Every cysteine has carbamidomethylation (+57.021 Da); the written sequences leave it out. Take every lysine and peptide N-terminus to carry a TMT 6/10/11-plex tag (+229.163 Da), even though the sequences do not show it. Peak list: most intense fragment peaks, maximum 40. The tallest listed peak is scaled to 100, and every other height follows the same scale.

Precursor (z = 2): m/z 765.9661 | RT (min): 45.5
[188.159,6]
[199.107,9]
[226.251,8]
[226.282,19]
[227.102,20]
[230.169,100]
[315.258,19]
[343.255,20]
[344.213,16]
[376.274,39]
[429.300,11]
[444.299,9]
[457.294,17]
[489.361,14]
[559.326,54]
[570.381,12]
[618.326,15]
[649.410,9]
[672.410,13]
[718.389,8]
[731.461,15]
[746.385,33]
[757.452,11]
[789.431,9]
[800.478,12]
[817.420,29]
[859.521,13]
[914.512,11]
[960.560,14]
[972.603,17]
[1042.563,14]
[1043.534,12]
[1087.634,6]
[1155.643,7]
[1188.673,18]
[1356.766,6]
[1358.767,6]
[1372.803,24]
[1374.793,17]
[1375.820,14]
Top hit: ITDLQNQLK - high
Calculated monoisotopic mass: 1529.9183 Da
Precursor mass error: -0.4 ppm
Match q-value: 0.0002
Annotated peaks: intact tag 230.169 | b3 559.326 | y1 376.274 | b1 343.255 | a1 315.258 | y8 1188.673 | y6 972.603 | y4 731.461 | b7 1042.563 | y2 489.361 | b4 672.410 | y5 859.521 | b5 800.478 | b6 914.512 | precursor-NH3++ 757.452 | b2 444.299 | b8 1155.643 | y7 1087.634

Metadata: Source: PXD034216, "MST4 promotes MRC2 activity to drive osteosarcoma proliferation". The sample was obtained from Homo sapiens. Sample conditions: strain: SaOS-2; material: osteosarcoma cells; tmt mix: MST4 overexpression and empty vector control, three replicates each. Digest: trypsin. Fragmentation: HCD; instrument: Orbitrap Fusion.